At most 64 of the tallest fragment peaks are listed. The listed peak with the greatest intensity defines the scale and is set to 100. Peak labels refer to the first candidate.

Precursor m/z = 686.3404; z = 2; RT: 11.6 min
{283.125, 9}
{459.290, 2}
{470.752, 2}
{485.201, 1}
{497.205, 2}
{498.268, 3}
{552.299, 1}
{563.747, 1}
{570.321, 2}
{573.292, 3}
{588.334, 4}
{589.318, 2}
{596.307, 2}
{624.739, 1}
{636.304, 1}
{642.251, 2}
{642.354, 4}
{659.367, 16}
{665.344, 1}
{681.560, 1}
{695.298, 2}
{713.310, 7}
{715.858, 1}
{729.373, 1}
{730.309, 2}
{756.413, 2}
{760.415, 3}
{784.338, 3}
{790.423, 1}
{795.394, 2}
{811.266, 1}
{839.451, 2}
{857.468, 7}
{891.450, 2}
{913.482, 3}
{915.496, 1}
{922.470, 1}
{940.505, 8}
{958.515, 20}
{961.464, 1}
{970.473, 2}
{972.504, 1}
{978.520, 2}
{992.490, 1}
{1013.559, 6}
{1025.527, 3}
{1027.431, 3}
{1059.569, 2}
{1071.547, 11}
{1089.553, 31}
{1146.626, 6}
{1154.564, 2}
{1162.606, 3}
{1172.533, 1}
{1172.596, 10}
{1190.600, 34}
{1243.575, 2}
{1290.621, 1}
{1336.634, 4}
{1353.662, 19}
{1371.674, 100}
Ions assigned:
- 283.125: y2
- 459.290: b4
- 470.752: b9-H2O++
- 497.205: y4-H2O
- 570.321: b5-H2O
- 588.334: b5
- 659.367: b6
- 695.298: y6-H2O
- 713.310: y6
- 756.413: b7
- 784.338: y7
- 839.451: b8-H2O
- 857.468: b8
- 940.505: b9-H2O
- 958.515: b9
- 1071.547: b10-H2O
- 1089.553: b10
- 1162.606: a11
- 1172.596: b11-H2O
- 1190.600: b11
- 1243.575: y11
- 1371.674: precursor
Match: KTKTEAPTTMTY
ID confidence: secure, 99%
Modifications: none; Formula: C59H98N14O21S; Precursor error: -6.5 ppm; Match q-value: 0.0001; Protein: V-set and immunoglobulin domain-containing protein 4 (VSIG4, Q9Y279); Residues: 238-249; Taxon: Homo sapiens; Stretches of unproven order: T2-T4

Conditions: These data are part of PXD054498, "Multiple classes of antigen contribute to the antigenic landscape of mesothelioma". Species: Homo sapiens. Sample details: material: pleural effusion cells; clinical group: epithelioid malignant pleural mesothelioma; extract: HLA class I peptides (W6/32 immunoprecipitation). A protease was not used on the sample before the peptides were measured. The data come from Bruker Daltonics timsTOF series.